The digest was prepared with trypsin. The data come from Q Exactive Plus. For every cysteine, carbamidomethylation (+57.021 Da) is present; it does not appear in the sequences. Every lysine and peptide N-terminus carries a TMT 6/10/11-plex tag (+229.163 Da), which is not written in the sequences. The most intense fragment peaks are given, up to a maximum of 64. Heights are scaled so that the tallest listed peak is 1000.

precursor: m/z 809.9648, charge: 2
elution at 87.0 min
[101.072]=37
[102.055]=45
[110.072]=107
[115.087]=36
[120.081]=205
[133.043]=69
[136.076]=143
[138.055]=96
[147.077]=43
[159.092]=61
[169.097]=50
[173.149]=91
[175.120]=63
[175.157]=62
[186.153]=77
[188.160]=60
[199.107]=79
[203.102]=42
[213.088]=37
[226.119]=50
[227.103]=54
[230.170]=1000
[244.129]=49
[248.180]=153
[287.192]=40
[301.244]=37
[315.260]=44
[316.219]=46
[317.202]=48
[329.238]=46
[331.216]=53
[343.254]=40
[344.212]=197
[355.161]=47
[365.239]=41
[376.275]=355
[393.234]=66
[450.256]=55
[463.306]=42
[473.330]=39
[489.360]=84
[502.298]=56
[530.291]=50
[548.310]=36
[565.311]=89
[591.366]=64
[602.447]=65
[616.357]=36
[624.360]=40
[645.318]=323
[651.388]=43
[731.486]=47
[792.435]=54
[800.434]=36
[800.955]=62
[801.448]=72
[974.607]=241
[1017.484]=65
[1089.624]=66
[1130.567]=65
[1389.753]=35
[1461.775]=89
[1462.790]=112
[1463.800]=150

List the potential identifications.
NWN[+0.9840]GSVEILK (99%)

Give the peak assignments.
376.275 y1; 489.360 y2; 602.447 y3; 731.486 y4; 974.607 y7; 1089.624 y8; 344.212 b1; 530.291 b2; 645.318 b3; 1017.484 b7; 1130.567 b8; 316.219 a1; 502.298 a2; 800.955 precursor-H2O^2+; 801.448 precursor-NH3^2+; 226.119 internal-GSV-H2O; 244.129 internal-GSV; 102.055 Imm-E; 159.092 Imm-W; 230.170 cleaved tag

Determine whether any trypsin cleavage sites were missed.
None present.

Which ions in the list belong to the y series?
y1, y2, y3, y4, y7 and y8.